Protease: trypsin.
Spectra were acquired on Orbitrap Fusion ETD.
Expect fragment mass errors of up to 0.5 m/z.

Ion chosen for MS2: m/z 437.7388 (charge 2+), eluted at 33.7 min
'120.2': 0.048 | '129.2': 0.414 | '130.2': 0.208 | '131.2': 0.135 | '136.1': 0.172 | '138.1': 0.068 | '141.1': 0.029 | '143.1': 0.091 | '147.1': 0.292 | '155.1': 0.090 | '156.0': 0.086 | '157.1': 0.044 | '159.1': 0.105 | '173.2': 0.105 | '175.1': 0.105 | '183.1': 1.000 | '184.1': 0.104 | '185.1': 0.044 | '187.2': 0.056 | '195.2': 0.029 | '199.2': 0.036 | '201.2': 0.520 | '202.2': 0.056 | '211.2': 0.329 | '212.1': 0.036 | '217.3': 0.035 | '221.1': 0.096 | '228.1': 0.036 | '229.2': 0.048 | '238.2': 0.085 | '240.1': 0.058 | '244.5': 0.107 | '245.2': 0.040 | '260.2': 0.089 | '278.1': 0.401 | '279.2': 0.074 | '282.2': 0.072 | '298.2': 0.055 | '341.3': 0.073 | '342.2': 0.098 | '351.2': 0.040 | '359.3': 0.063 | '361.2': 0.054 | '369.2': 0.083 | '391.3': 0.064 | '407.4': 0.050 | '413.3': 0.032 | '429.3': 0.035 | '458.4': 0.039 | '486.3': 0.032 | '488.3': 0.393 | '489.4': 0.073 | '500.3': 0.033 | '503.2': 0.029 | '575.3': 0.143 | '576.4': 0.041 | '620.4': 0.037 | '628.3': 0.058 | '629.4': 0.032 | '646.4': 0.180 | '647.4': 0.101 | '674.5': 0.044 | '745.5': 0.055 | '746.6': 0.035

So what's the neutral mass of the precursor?
873.463 Da [(m/z − 1.00728) × 2].

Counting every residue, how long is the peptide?
Number of residues: 8.

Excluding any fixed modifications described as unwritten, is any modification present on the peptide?
No, none to report.

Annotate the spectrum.
y1	147.1
y2	278.1
y3	391.3
y4	488.3
y5	575.3
y6	646.4
y7	745.5
b2	229.2
y1-H2O	129.2
y2-H2O	260.2
y6-H2O	628.3
b2-H2O	211.2
b3-H2O	282.2
b4-H2O	369.2
a2	201.2
y4 isotope	489.4
y5 isotope	576.4
y6 isotope	647.4

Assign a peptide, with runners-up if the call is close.
EVASPIMK [near certain]

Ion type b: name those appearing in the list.
b2.

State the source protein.
Aldehyde dehydrogenase (NU08_0214, A0A444W4F7, Flavobacterium anhuiense), residues 230 to 237 (shared; other genes: 1).

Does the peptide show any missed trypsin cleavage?
No.